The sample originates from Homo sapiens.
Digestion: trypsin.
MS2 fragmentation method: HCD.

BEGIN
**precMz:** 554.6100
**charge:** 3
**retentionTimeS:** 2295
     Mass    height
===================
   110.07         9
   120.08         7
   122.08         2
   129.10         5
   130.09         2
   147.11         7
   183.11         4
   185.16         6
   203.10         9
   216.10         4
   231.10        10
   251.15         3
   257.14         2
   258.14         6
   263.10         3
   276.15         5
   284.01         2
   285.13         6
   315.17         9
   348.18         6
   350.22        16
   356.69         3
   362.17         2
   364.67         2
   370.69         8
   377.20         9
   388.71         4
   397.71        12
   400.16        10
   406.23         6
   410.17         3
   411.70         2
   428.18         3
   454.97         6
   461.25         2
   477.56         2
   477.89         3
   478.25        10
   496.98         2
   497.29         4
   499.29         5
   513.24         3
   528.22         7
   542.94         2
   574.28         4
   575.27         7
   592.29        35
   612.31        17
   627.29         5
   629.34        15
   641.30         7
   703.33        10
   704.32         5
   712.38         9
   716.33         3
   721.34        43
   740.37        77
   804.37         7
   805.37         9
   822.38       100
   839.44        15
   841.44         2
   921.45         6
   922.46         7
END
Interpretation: VLHFDQVTENTTEK with an M+1 precursor (probable, 90%)
PTMs: none; Formula: C72H113N19O26; Monoisotopic mass: 1659.8104 Da; Share of listed intensity explained: 81%; Taxon: Homo sapiens
Labelled peaks:
mz,ion
110.07,immonium H
120.08,immonium F
129.10,y1-18
130.09,y1-17
147.11,y1
185.16,a2
203.10,internal TT
216.10,internal NT
231.10,internal TE
251.15,internal LH
257.14,internal HF-28
258.14,y2-18
263.10,internal FD
276.15,y2
285.13,internal HF
350.22,b3
362.17,b6-17^2+
370.69,b6^2+
377.20,y3
400.16,internal HFD
411.70,y7^2+
478.25,y4
497.29,b4
513.24,internal LHFD
528.22,internal HFDQ
574.28,y5-18
575.27,y5-17
592.29,y5
612.31,b5
703.33,y6-18
704.32,y6-17
712.38,a6
716.33,y12-17^2+
721.34,y6
740.37,b6
804.37,y7-18
822.38,y7
839.44,b7
921.45,y8
922.46,y8 M+1